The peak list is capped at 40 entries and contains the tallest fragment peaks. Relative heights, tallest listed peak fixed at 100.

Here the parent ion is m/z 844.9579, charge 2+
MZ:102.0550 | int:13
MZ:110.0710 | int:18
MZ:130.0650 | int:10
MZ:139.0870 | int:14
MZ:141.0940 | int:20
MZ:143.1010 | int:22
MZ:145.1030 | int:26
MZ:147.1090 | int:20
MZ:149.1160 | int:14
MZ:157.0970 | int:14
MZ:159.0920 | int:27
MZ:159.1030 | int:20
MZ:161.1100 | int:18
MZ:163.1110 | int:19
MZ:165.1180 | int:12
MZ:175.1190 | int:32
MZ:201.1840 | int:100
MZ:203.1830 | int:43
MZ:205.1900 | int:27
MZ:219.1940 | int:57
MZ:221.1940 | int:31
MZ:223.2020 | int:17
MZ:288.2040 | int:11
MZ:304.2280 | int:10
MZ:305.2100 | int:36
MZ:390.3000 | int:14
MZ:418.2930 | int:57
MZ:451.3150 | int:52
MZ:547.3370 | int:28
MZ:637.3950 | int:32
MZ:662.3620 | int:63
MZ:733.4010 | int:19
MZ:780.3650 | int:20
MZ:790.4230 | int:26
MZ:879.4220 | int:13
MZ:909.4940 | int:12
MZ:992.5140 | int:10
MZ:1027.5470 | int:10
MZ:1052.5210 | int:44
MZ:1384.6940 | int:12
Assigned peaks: [(451.32, "y1 +K[iTRAQ8plex]"), (637.40, "y2 +W"), (1027.55, "y6"), (418.29, "b1 +[iTRAQ8plex]-L"), (547.34, "b2 +E"), (662.36, "b3 +D"), (733.40, "b4 +A"), (790.42, "b5 +G"), (1052.52, "b7 +FD"), (390.30, "a1"), (102.06, "immonium E"), (159.09, "immonium W"), (305.21, "cleaved tag")]
Matches:
- [iTRAQ8plex]-LEDAGFDWK[iTRAQ8plex] (near certain, 99%)
Modifications: an iTRAQ 8-plex tag on the N-terminus and an iTRAQ 8-plex tag on K9; Molecular formula: C64[13C]14H117N17[15N]2O22; Calculated mass: 1687.9031 Da; Error: -1.1 ppm; Cleavages seen: 7 of 8; Protein match: Aldehyde dehydrogenase (PHATRDRAFT_31906, B7FPN7); Protein's organism: Phaeodactylum tricornutum

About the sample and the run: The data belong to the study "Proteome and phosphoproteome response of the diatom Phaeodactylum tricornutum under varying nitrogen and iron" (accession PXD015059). Material from Phaeodactylum tricornutum was analysed. Sample details: material: cells. The proteins underwent trypsin digestion. Data were collected on LTQ Orbitrap Velos.